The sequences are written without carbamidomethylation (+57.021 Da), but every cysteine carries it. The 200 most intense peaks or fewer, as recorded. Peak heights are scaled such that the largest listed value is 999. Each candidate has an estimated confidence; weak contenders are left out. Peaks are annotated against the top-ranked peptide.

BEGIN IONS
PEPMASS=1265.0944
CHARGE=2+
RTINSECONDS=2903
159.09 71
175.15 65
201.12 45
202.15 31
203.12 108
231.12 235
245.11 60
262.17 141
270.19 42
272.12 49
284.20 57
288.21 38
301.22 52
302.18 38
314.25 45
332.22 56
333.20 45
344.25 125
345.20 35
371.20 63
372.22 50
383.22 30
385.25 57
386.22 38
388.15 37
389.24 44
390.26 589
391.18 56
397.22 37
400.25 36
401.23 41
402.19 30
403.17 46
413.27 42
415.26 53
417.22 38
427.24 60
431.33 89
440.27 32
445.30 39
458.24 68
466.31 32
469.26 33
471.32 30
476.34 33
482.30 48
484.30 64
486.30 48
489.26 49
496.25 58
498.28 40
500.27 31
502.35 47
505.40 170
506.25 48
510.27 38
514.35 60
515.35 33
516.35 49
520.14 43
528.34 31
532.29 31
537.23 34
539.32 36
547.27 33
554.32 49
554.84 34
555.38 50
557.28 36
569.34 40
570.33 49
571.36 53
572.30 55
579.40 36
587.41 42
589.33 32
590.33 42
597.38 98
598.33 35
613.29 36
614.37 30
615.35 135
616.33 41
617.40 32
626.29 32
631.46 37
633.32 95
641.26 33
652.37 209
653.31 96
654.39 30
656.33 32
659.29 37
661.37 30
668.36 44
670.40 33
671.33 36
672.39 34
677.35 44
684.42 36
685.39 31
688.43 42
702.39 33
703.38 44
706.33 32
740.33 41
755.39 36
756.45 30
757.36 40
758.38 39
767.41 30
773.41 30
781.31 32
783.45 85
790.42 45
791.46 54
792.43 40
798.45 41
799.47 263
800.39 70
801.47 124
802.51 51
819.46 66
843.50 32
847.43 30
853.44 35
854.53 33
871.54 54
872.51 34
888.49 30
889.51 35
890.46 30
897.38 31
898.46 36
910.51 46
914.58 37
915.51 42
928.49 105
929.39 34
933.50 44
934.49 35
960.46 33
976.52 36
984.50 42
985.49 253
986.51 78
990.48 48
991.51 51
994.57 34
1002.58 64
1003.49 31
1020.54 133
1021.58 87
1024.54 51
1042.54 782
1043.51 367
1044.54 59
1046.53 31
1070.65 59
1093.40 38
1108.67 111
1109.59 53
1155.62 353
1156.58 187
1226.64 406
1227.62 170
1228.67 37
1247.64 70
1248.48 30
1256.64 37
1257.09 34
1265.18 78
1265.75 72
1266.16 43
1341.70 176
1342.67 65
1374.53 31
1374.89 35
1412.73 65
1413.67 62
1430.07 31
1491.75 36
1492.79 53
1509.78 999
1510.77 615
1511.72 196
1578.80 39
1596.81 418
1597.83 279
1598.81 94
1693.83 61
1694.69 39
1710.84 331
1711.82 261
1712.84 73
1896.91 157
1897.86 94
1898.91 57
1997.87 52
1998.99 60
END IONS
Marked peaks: 159.09: imm. W, 175.15: y1, 203.12: a2, 231.12: b2, 262.17: y2, 333.20: y3, 344.25: b3, 390.26: y4, 391.18: y4 isotope, 413.27: b4-H2O, 431.33: b4, 505.40: y5, 506.25: y5 isotope, 514.35: b5-H2O, 532.29: b5, 615.35: b6-H2O, 616.33: b6-H2O isotope, 633.32: b6, 652.37: y6, 653.31: y6 isotope, 791.46: a7, 799.47: y7, 800.39: y7 isotope, 801.47: b7-H2O, 802.51: b7-H2O isotope, 819.46: b7, 910.51: y8-H2O, 915.51: b8-H2O, 928.49: y8, 929.39: y8 isotope, 933.50: b8, 985.49: y9, 986.51: y9 isotope, 1002.58: b9-H2O, 1020.54: b9, 1021.58: b9 isotope, 1024.54: y10-H2O, 1042.54: y10, 1043.51: y10 isotope, 1155.62: y11, 1156.58: y11 isotope, 1226.64: y12, 1227.62: y12 isotope, 1341.70: y13, 1342.67: y13 isotope, 1412.73: y14, 1413.67: y14 isotope, 1491.75: y15-H2O, 1509.78: y15, 1510.77: y15 isotope, 1578.80: y16-H2O, 1596.81: y16, 1597.83: y16 isotope, 1693.83: y17-NH3, 1694.69: y17-NH3 isotope, 1710.84: y17, 1711.82: y17 isotope, 1896.91: y18, 1897.86: y18 isotope, 1997.87: y19, 1998.99: y19 isotope
What it could be: {"VMLSTTWNSPADALGGEFFDGASR": "high"}
Modifications: none; Molecular formula: C111H165N29O37S; Precursor mass error: +4.0 ppm; Share of listed intensity explained: 62%; Bond coverage: 22 of 23; Source protein: NAD(P)H dehydrogenase (Quinone) (Nmar_1170, A9A5R1); Location: 109-132; Species: Nitrosopumilus maritimus; Precursor neutral mass: 2528.174 Da; Residues whose order the peaks leave open: V1-M2

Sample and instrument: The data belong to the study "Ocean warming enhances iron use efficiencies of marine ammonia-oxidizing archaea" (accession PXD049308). Sampled organism(s): Nitrosopumilus maritimus SCM1. Proteins were subjected to digestion with trypsin. The instrument was Orbitrap Fusion. Expect fragment mass errors of up to 0.5 m/z.